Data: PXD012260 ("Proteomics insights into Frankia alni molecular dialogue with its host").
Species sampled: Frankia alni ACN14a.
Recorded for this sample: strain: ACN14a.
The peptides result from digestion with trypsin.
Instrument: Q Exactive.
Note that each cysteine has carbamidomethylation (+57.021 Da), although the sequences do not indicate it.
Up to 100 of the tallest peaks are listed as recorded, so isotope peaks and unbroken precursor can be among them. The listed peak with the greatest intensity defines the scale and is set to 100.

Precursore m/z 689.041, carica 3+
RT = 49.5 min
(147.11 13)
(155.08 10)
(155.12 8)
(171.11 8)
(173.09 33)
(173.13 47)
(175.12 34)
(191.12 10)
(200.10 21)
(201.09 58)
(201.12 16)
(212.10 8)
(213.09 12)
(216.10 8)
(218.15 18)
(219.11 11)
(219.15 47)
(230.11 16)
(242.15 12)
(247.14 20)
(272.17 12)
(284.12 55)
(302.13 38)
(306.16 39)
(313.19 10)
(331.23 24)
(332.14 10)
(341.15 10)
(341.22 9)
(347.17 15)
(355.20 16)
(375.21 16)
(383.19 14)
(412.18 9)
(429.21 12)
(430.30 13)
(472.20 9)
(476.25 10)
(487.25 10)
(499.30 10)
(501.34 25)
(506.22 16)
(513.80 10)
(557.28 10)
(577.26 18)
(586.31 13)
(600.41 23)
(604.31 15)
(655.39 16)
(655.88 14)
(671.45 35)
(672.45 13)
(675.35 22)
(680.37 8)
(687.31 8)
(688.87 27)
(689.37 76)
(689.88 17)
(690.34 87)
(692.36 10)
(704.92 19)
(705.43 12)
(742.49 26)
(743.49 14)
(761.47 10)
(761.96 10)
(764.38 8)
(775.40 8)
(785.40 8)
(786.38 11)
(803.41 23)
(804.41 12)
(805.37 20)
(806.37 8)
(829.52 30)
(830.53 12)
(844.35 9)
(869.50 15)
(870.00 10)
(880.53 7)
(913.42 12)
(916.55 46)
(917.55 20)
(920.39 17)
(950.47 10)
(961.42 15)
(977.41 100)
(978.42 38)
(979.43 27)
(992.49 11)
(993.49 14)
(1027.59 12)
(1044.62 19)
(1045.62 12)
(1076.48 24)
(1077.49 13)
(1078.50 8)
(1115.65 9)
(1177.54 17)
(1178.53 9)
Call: FVQTQAQFAQSSAAVAVIAK (confidence 99%)
Mods: none; Molecular formula: C93H149N25O28; Organism: Frankia alni; Residues the ladder does not order: F1-V2
Peaks accounted for:
147.11 → y1
201.12 → y2-NH3
212.10 → internal-SAA-H2O
218.15 → y2
219.15 → a2
230.11 → internal-SAA
242.15 → internal-AAV
247.14 → b2
313.19 → internal-AAVA
331.23 → y3
341.22 → internal-AVAV
375.21 → b3
429.21 → internal-QTQA
430.30 → y4
476.25 → b4
501.34 → y5
513.80 → y11-H2O^2
600.41 → y6
604.31 → b5
671.45 → y7
672.45 → y7 isotope
675.35 → b6
742.49 → y8
743.49 → y8 isotope
785.40 → b7-H2O
786.38 → b7-NH3
803.41 → b7
804.41 → b7 isotope
829.52 → y9
830.53 → y9 isotope
916.55 → y10
917.55 → y10 isotope
950.47 → b8
1027.59 → y11-NH3
1044.62 → y11
1045.62 → y11 isotope
1115.65 → y12